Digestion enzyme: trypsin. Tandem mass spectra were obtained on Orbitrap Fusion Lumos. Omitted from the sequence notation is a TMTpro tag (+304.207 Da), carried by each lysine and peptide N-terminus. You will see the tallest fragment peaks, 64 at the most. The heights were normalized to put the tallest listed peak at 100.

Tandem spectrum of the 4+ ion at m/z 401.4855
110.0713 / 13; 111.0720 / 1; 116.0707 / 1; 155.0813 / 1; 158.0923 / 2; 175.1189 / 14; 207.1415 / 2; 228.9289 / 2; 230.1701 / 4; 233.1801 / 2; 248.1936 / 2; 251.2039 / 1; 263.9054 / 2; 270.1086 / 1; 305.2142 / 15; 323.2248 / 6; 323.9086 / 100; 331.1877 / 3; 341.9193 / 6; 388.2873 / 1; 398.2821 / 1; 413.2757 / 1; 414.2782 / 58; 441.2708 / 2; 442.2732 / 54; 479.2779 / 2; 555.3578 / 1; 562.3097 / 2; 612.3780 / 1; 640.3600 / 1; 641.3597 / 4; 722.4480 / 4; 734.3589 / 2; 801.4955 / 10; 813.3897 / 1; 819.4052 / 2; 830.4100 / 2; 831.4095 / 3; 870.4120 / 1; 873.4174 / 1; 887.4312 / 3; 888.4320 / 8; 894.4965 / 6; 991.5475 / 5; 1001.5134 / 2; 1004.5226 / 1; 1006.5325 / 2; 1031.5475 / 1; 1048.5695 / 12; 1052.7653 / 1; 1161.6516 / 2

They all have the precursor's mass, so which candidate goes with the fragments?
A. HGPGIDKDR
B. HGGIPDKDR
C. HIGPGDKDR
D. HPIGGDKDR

C fits best.

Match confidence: firm
Annotation:
imm(H) 110.0713
int. GP 155.0813
y1-NH3 158.0923
y1 175.1189
int. PGD 270.1086
intact tag 305.2142
y6(3+) 331.1877
a1 414.2782
b1 442.2732
b2 555.3578
b3 612.3780
y3 722.4480
y5 894.4965
y6 991.5475
y7-NH3 1031.5475
y7 1048.5695
y8 1161.6516